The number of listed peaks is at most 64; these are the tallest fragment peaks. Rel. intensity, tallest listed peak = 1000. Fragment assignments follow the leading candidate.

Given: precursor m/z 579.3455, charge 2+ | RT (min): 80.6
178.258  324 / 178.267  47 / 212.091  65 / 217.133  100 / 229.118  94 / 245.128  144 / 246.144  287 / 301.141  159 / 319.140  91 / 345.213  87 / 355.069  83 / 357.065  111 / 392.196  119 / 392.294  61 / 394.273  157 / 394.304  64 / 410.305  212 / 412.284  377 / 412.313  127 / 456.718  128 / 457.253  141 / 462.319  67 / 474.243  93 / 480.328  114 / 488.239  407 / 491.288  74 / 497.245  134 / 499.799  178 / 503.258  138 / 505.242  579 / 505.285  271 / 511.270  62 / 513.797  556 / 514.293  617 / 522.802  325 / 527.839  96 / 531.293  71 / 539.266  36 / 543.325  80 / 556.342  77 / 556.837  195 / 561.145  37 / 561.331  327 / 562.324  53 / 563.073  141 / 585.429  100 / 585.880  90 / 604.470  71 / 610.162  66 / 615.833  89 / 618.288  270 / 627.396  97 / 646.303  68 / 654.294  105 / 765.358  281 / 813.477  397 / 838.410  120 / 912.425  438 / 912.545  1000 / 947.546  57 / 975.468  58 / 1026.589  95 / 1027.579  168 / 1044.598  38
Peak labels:
y2	246.144
y3	345.213
y4	531.293
y7	947.546
y8	1044.598
y8^2+	522.802
b4	480.328
b5	627.396
b6	813.477
b7	912.545
b8	1026.589
b8^2+	513.797
y2-NH3	229.118
y8-NH3	1027.579
y8-NH3^2+	514.293
b4-H2O	462.319
b8-NH3^2+	505.285
Rank 1: LPLRFWVNI
Match confidence: 99%
Also possible: none found
Mods: none | Elemental formula: C58H88N14O11 | Calculated mass: 1156.6757 Da | Explained intensity: 38% | Bonds covered: 7 of 8 | Precursor neutral mass: 1156.676 Da | Residues the ladder does not order: L3-R4
Another precursor seems to contribute: FPFFDIAHY, charge 2, m/z 578.78; its peaks: b2 245.128, y2 319.140, b3 392.196, y4 503.258, b4 539.266, y5 618.288, b5 654.294, y6 765.358, b7 838.410, y7 912.425, b8 975.468

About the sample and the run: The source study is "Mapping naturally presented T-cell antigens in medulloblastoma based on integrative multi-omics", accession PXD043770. The sample derives from Homo sapiens. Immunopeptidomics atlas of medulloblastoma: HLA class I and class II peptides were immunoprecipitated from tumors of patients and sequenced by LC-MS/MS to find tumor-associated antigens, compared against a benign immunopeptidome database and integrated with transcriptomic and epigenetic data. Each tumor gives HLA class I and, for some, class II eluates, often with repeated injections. Conditions of this sample: material: brain tumor tissue; clinical group: medulloblastoma; extract: HLA class I immunoprecipitation (W6/32). The peptides were not produced by a protease digestion step. The fragmentation method was CID, and the measurements were made on Orbitrap Fusion Lumos.